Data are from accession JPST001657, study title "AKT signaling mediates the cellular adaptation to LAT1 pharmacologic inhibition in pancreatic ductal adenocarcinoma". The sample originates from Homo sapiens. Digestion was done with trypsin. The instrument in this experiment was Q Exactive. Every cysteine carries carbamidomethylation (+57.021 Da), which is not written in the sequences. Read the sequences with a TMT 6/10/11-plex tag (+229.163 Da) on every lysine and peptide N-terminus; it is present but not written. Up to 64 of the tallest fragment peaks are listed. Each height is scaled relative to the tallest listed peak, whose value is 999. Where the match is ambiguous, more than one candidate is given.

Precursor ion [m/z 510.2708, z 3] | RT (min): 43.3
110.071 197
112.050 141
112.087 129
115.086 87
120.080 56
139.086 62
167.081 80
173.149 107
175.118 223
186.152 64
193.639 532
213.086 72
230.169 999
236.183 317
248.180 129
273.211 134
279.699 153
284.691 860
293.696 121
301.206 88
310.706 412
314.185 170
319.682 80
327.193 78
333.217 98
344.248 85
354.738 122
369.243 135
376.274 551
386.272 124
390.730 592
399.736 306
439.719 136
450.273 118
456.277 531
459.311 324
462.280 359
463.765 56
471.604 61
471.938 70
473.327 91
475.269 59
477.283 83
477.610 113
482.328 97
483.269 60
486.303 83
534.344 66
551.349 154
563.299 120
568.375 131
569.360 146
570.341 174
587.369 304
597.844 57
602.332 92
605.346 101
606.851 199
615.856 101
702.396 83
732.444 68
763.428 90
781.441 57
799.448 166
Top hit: RLS[Phospho]PDQM[Oxidation]K
Reliability: high
Runners-up: none
Mods: phosphorylation on S3 and oxidation on M7 | Elemental formula: C56[13C]8H112N15[15N]2O21PS | Calculated monoisotopic mass: 1527.7886 Da | Explained intensity: 45% | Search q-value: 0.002 | Source protein: Myopalladin (MYPN, Q86TC9) | Location: 99-106 | Species: Homo sapiens
Fragment annotation:
110.071 197 n/a
112.050 141 n/a
112.087 129 immonium R-17
115.086 87 n/a
120.080 56 n/a
139.086 62 n/a
167.081 80 n/a
173.149 107 n/a
175.118 223 n/a
186.152 64 n/a
193.639 532 b1^2+
213.086 72 n/a
230.169 999 cleaved tag
236.183 317 n/a
248.180 129 n/a
273.211 134 n/a
279.699 153 n/a
284.691 860 b3-98^2+
293.696 121 n/a
301.206 88 n/a
310.706 412 n/a
314.185 170 n/a
319.682 80 n/a
327.193 78 n/a
333.217 98 b4-98^2+
344.248 85 n/a
354.738 122 n/a
369.243 135 n/a
376.274 551 y1
386.272 124 b1
390.730 592 b5-98^2+
399.736 306 n/a
439.719 136 b5^2+
450.273 118 n/a
456.277 531 n/a
459.311 324 y2-64
462.280 359 n/a
463.765 56 n/a
471.604 61 n/a
471.938 70 n/a
473.327 91 n/a
475.269 59 n/a
477.283 83 n/a
477.610 113 precursor-98^3+
482.328 97 b2-17
483.269 60 n/a
486.303 83 n/a
534.344 66 n/a
551.349 154 n/a
563.299 120 n/a
568.375 131 b3-98
569.360 146 n/a
570.341 174 n/a
587.369 304 y3-64
597.844 57 n/a
602.332 92 n/a
605.346 101 n/a
606.851 199 n/a
615.856 101 n/a
702.396 83 y4-64
732.444 68 n/a
763.428 90 n/a
781.441 57 n/a
799.448 166 y5-64